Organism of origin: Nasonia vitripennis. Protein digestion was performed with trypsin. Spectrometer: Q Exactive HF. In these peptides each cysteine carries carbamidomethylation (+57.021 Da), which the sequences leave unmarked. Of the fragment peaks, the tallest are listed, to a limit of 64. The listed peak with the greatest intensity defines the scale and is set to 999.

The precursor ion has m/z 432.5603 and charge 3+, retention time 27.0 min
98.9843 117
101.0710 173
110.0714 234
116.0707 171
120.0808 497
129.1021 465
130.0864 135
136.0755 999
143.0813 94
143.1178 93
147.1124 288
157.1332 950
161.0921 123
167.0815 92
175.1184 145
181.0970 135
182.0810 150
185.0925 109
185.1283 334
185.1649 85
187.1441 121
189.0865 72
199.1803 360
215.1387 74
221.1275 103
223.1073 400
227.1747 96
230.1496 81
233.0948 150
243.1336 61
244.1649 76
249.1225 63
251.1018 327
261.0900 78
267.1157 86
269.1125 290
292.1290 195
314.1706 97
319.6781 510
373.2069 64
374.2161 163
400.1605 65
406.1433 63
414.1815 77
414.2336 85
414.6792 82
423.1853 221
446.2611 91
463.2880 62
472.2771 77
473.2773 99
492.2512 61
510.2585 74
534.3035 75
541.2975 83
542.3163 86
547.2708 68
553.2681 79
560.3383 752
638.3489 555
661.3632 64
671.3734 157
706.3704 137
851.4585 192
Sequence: ALEMYQPSTKK (high)
Monoisotopic mass: 1294.6591 Da
Precursor mass error: -0.0 ppm
Explained intensity: 40%
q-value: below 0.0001
Taxon: Nasonia vitripennis
Precursor neutral mass: 1294.659 Da
Order taken from the database: A1-L2, Y5-Q6, S8-K10
Assigned peaks: Q immonium at 101.0710, y1-18 at 129.1021, y1-17 at 130.0864, Y immonium at 136.0755, y1 at 147.1124, a2 at 157.1332, b2 at 185.1283, b3 at 314.1706, internal-PSTK at 414.2336, y4-17 at 446.2611, y4 at 463.2880, y9-18^2 at 547.2708, y5 at 560.3383, y6-17 at 671.3734, y7 at 851.4585